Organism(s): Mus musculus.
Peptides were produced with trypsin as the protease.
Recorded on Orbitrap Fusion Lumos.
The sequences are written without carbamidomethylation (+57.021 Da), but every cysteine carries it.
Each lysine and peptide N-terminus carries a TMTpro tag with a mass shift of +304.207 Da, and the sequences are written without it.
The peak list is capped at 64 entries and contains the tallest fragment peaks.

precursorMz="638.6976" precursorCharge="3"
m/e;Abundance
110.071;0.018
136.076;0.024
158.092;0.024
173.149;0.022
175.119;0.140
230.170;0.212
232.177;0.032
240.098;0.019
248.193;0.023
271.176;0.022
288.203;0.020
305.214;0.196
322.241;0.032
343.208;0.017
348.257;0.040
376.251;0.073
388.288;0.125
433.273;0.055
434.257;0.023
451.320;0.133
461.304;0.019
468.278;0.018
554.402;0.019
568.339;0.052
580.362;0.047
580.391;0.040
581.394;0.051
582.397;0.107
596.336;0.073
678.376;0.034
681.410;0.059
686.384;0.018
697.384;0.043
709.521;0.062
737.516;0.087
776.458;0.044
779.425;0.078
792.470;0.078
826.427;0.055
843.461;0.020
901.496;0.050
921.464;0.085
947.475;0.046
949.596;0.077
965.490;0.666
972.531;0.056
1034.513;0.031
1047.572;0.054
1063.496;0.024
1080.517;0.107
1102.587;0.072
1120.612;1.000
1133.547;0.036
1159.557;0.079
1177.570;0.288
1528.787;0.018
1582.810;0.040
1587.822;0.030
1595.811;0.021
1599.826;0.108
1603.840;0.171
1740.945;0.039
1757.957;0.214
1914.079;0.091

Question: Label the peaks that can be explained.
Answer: y1-NH3 at 158.092 | y1 at 175.119 | y2-NH3 at 271.176 | y2 at 288.203 | intact tag at 305.214 | b5++ at 568.339 | y6 at 678.376 | a1 at 709.521 | b1 at 737.516 | y7 at 779.425 | y9-H2O at 947.475 | b3 at 949.596 | y9 at 965.490 | y10-NH3 at 1063.496 | y10 at 1080.517 | y11-H2O at 1159.557 | y11 at 1177.570 | prec at 1914.079

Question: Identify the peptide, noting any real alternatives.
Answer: KPN[+0.9840]GETSTTTIR, probability 0.99

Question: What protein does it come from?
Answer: Sodium/calcium exchanger 3 (Slc8a3, S4R2P9), residues 116 to 127.

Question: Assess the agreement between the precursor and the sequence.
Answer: The error is -0.3 ppm, given a calculated m/z of 638.6978.

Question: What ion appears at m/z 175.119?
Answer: The signal at m/z 175.119 is annotated y1: the last residue (R), charge 1+.

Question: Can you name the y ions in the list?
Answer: y1, y2, y6, y7, y9, y10 and y11.